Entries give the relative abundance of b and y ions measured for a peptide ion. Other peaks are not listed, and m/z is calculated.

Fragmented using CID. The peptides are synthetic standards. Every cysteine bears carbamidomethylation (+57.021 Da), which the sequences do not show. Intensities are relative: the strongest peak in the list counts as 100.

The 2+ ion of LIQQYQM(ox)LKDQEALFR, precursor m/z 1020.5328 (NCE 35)
322.1874: 5 y2, 355.2340: 3 b3, 435.2714: 11 y3, 483.2926: 6 b4, 506.3085: 29 y4, 560.3115: 3 y9^2
581.8181: 3 b9^2, 633.8292: 2 y10^2, 635.3511: 19 y5, 639.3315: 2 b10^2, 646.3559: 13 b5, 763.4097: 99 y6
774.4145: 15 b6, 779.3901: 21 y12^2, 803.4007: 4 b13^2, 843.4194: 28 y13^2, 878.4366: 100 y7, 907.4487: 50 y14^2
921.4499: 12 b7, 963.9907: 19 y15^2, 1006.5316: 44 y8, 1034.5339: 16 b8, 1119.6157: 37 y9, 1162.6289: 18 b9
1266.6511: 26 y10, 1277.6559: 44 b10, 1394.7097: 30 y11, 1405.7144: 10 b11, 1534.7570: 22 b12, 1557.7729: 22 y12
1605.7941: 8 b13, 1685.8315: 9 y13, 1718.8782: 7 b14, 1865.9467: 13 b15

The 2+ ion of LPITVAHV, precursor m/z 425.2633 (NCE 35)
211.1441: 11 b2, 213.1290: 1 y4^2, 255.1452: 4 y2, 320.1949: 5 y6^2, 324.2282: 5 b3, 326.1823: 4 y3
366.7238: 17 b7^2, 368.7213: 100 y7^2, 425.2507: 1 y4, 425.2758: 1 b4, 524.3442: 1 b5, 526.2984: 21 y5
595.3813: 2 b6, 639.3824: 26 y6, 732.4403: 2 b7, 736.4352: 7 y7

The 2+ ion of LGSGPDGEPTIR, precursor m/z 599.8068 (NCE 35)
171.1128: 1 b2, 175.1190: 2 y1, 258.1448: 4 b3, 288.2030: 2 y2, 315.1663: 6 b4, 389.2507: 2 y3
394.2009: 1 y7^2, 412.2191: 1 b5, 442.7273: 43 y8^2, 471.2380: 31 y9^2, 486.3035: 100 y4, 514.7540: 56 y10^2
527.2460: 18 b6, 543.2647: 32 y11^2, 584.2675: 2 b7, 615.3461: 12 y5, 672.3675: 55 y6, 713.3101: 14 b8
787.3945: 9 y7, 810.3629: 1 b9, 884.4472: 55 y8, 911.4105: 1 b10, 941.4687: 18 y9, 1024.4945: 5 b11
1028.5007: 5 y10, 1085.5222: 3 y11

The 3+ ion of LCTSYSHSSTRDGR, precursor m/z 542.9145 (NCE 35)
175.1190: 1 y1, 232.1404: 6 y2, 252.1379: 1 y4^2, 274.1220: 8 b2, 302.6617: 1 y5^2, 346.1777: 1 y6^2
347.1674: 1 y3, 375.1697: 2 b3, 389.6938: 2 y7^2, 425.1816: 1 b7^2, 458.2232: 2 y8^2, 462.2017: 1 b4
501.7392: 7 y9^2, 503.2685: 1 y4, 512.2136: 3 b9^2, 583.2709: 7 y10^2, 604.3162: 1 y5, 626.7869: 18 y11^2
640.7880: 1 b11^2, 677.3107: 100 y12^2, 691.3482: 1 y6, 698.3015: 11 b12^2, 712.2971: 1 b6, 726.8123: 1 b13^2
757.3260: 16 y13^2, 778.3802: 1 y7, 849.3560: 1 b7, 915.4391: 1 y8, 936.3880: 1 b8, 1002.4711: 1 y9
1023.4200: 1 b9, 1124.4677: 1 b10

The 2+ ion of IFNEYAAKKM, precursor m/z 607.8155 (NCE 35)
261.1598: 30 b2, 278.1533: 38 y2, 356.1965: 4 y6^2, 375.2027: 12 b3, 406.2483: 28 y3, 469.2425: 10 b8^2
477.7393: 76 y8^2, 504.2453: 24 b4, 533.2900: 58 b9^2, 548.3225: 56 y5, 551.2735: 80 y9^2, 667.3086: 11 b5
711.3858: 60 y6, 738.3457: 11 b6, 809.3828: 26 b7, 840.4284: 24 y7, 937.4778: 30 b8, 954.4713: 100 y8
1065.5728: 16 b9, 1101.5398: 8 y9

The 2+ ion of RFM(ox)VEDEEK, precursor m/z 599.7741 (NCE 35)
260.6161: 1 y4^2, 276.1554: 38 y2, 304.1768: 2 b2, 325.1374: 1 y5^2, 340.1653: 1 b5^2, 397.6787: 1 b6^2
405.1980: 24 y3, 448.1893: 1 y7^2, 451.2122: 4 b3, 462.2000: 1 b7^2, 520.2249: 21 y4, 521.7235: 5 y8^2
526.7213: 1 b8^2, 550.2806: 12 b4, 649.2675: 4 y5, 679.3232: 27 b5, 748.3359: 3 y6, 794.3502: 79 b6
895.3713: 5 y7, 923.3928: 100 b7, 1042.4397: 3 y8, 1052.4353: 50 b8

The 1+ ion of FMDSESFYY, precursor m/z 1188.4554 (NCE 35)
345.1445: 1 y2, 394.1431: 7 b3, 481.1751: 4 b4, 492.2129: 1 y3, 579.2449: 5 y4, 610.2177: 17 b5
697.2498: 15 b6, 708.2875: 3 y5, 795.3196: 3 y6, 844.3182: 55 b7, 910.3465: 2 y7, 1007.3815: 100 b8
1041.3870: 1 y8

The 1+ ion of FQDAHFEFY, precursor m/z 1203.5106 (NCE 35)
391.1612: 1 b3, 458.1922: 1 y3, 462.1983: 1 b4, 599.2573: 23 b5, 605.2606: 1 y4, 742.3195: 17 y5
746.3256: 44 b6, 813.3566: 11 y6, 875.3682: 67 b7, 928.3835: 9 y7, 1022.4366: 100 b8, 1056.4421: 1 y8

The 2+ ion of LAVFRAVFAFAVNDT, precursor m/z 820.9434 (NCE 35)
235.0925: 1 y2, 284.1969: 1 b3, 349.1354: 12 y3, 379.2396: 1 b7^2, 431.2653: 3 b4, 448.2038: 8 y4
488.2924: 1 b9^2, 519.2409: 25 y5, 561.8266: 4 b10^2, 587.3664: 6 b5, 597.3452: 15 b11^2, 646.8793: 14 b12^2
658.4035: 5 b6, 666.3093: 24 y6, 679.3486: 3 y12^2, 703.9008: 8 b13^2, 728.8828: 2 y13^2, 737.3464: 22 y7
757.4719: 57 b7, 761.4142: 34 b14^2, 764.4014: 4 y14^2, 884.4149: 31 y8, 904.5403: 40 b8, 975.5775: 51 b9
983.4833: 2 y9, 1054.5204: 4 y10, 1122.6459: 100 b10, 1193.6830: 40 b11, 1210.6215: 3 y11, 1292.7513: 48 b12
1357.6899: 2 y12, 1406.7943: 2 b13, 1456.7583: 1 y13